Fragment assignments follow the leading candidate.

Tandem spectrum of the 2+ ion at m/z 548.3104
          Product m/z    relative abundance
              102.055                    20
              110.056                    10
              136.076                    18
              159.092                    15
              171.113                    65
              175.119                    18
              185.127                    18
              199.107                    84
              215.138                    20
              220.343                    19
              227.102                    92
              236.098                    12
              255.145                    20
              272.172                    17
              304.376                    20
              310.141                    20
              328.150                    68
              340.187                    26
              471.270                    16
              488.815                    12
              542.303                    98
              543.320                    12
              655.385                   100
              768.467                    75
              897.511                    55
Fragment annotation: y1+ +R at 175.12, y2+ +P at 272.17, y4+ +QA at 471.27, y5+ +A at 542.30, y6+ +L at 655.39, y7+ +I at 768.47, y8+ +E at 897.51, b2+ +TP at 199.11, b3+ +E at 328.15, y2-NH3+ at 255.15, b3-H2O+ at 310.14, a2+ at 171.11, internal-LA at 185.13, internal-PE at 227.10, internal-PEI at 340.19, imm. E at 102.06
ID: TPEILAQAPR
Certainty: high
Alternatives: none found
PTMs: none
Formula: C48H82N14O15
Calculated mass: 1094.6084 Da
Cleavages seen: 7 of 9
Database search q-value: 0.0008
Source protein: Mitochondrial import inner membrane translocase subunit TIM23 (PCOR1329_LOCUS59881, A0ABN9VRV8)
Location: 14-23

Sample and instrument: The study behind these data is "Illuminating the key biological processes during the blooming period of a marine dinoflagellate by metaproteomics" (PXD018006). Sample organism: Prorocentrum donghaiense. The sample: material: cells (field phytoplankton); setting: coastal sea, dinoflagellate bloom area; extract: tryptic peptides, high-pH reversed-phase fraction. Digestion: trypsin. MS instrument: Q Exactive HF | fragmentation: HCD.